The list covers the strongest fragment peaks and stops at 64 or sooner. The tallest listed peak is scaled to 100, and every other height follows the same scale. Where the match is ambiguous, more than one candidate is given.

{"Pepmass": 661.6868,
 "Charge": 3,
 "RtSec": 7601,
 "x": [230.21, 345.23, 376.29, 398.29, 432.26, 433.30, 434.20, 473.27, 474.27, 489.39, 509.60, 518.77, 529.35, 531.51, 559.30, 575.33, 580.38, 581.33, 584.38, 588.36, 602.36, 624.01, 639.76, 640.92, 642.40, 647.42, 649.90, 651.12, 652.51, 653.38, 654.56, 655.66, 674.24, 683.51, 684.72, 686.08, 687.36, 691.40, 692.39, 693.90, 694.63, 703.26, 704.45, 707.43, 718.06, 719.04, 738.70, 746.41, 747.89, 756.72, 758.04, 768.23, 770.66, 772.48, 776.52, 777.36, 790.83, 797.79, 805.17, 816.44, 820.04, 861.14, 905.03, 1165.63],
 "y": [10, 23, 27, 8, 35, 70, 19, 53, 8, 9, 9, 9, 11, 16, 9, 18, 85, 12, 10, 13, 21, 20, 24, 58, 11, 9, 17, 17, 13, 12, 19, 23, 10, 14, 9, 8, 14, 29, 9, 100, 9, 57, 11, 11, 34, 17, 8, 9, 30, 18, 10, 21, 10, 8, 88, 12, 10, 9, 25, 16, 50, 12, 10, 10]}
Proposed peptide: [TMT6plex]-TVM[Oxidation]VTGDSMLTAVSVAR
Reliability: good, 95%
Formula: C80[13C]4H148N21[15N]O28S2
Error: +0.3 ppm
Bonds covered: 8 of 16
Species: Homo sapiens
Peak labels: 345.23 is y3, 432.26 is y4, 518.77 is b8 2+, 531.51 is y5, 559.30 is b3-H2O, 575.33 is y11 2+ or b9-H2O 2+, 584.38 is b9 2+ or y6-H2O, 602.36 is y6, 640.92 is b10 2+, 654.56 is y13 2+, 691.40 is b11 2+, 703.26 is y7, 704.45 is y7 iso1, 718.06 is b12-H2O 2+, 776.52 is b13 2+, 816.44 is y8 or b6-H2O, 820.04 is b14 2+, 905.03 is b16 2+

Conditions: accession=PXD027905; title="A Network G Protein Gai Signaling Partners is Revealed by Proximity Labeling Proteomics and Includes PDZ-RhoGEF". The biological material was derived from Homo sapiens. Digestion was done with trypsin. Spectra from Orbitrap Fusion, fragmentation method CID. MS2 resolution: low (0.5 m/z tolerance).